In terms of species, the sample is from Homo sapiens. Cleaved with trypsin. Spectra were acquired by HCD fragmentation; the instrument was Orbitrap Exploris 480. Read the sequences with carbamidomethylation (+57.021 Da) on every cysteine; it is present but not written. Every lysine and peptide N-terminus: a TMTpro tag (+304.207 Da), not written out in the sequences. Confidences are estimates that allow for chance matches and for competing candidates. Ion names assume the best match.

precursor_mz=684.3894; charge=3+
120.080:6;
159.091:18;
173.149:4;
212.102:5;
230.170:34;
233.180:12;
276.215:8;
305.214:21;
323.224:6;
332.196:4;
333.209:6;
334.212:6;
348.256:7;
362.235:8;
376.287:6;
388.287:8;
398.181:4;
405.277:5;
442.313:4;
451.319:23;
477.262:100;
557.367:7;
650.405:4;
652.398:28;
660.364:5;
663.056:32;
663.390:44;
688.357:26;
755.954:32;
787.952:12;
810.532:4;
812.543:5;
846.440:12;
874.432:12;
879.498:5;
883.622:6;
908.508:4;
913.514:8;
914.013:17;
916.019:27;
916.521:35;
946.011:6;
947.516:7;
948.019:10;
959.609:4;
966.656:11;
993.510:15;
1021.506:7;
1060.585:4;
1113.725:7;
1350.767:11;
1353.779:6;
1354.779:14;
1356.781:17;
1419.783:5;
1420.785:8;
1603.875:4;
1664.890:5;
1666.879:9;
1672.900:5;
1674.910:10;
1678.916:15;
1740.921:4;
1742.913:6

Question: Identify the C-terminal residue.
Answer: Lysine [K].

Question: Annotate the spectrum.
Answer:
| m/z | ion |
|---|---|
| 451.319 | y1 |
| 883.622 | y2 |
| 442.313 | y2++ |
| 787.952 | y7++ |
| 362.235 | b1 |
| 477.262 | b2 |
| 688.357 | b4 |
| 874.432 | b5 |
| 1021.506 | b6 |
| 966.656 | y3-CH4SO |
| 1113.725 | y4-CH4SO |
| 755.954 | y7-CH4SO++ |
| 1672.900 | y8-NH3 |
| 660.364 | a4 |
| 846.440 | a5 |
| 993.510 | a6 |
| 663.056 | precursor-CH4SO+++ |
| 398.181 | int PNW |
| 120.080 | Imm-F |
| 159.091 | Imm-W |
| 305.214 | tag ion |
| 663.390 | precursor-CH4SO+++ M+1 |

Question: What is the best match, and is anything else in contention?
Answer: GDPNWFM[+15.9949]KK (99%)

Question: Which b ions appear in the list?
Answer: b1, b2, b4, b5 and b6.

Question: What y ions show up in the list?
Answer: y1, y2 and y7.

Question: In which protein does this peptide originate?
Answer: Transgelin (TAGLN, Q01995), residues 147 to 155.

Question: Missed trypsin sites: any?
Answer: The sequence shows 1: after K8.